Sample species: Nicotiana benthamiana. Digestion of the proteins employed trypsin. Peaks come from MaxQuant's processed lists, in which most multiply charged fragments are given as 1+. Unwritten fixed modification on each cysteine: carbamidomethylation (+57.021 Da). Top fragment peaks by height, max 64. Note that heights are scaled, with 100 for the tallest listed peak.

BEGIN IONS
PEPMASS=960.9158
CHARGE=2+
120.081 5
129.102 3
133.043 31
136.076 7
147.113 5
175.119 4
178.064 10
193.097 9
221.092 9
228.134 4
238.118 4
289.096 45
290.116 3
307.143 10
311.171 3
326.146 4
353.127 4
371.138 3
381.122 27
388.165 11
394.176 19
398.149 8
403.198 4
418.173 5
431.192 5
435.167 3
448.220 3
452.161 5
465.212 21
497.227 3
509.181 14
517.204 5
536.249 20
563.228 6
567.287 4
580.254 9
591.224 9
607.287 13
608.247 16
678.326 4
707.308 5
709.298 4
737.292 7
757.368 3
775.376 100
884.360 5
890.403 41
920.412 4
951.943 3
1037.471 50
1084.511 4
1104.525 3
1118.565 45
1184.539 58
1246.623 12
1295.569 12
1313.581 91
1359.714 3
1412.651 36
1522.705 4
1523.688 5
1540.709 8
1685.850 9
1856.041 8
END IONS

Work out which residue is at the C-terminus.
K (lysine).

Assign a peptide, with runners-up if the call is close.
GYCQVEFFDPAAAASCK
Confidence: almost certain
Next best: nothing close

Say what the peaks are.
120.081: F immonium, 129.102: y1-H2O+, 133.043: C(cam) immonium, 136.076: Y immonium, 147.113: y1+, 193.097: a2+, 221.092: b2+, 228.134: internal-QV, 289.096: internal-CQ, 290.116: y2-NH3+, 307.143: y2+, 311.171: internal-PAAA, 353.127: a3+, 381.122: b3+, 388.165: internal-CQV, 394.176: y3+, 431.192: internal-FDPA, 452.161: internal-YCQ, 465.212: y4+, 509.181: b4+, 517.204: internal-CQVE, 536.249: y5+, 580.254: a5+, 591.224: b5-NH3+, 607.287: y6+, 608.247: b5+, 678.326: y7+, 709.298: a6+, 737.292: b6+, 757.368: y8-H2O+, 775.376: y8+, 884.360: b7+, 890.403: y9+, 1037.471: y10+, 1184.539: y11+, 1295.569: y12-H2O+, 1313.581: y12+, 1412.651: y13+, 1522.705: y14-H2O+, 1523.688: y14-NH3+, 1540.709: y14+

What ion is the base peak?
Assignment for m/z 775.376: y8+, i.e. the last 8 residues (PAAAASCK), charge 1+.

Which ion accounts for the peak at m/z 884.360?
The ion at m/z 884.360 is b7+, corresponding to the first 7 residues (GYCQVEF), charge 1+.

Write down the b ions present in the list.
b2, b3, b4, b5, b6 and b7.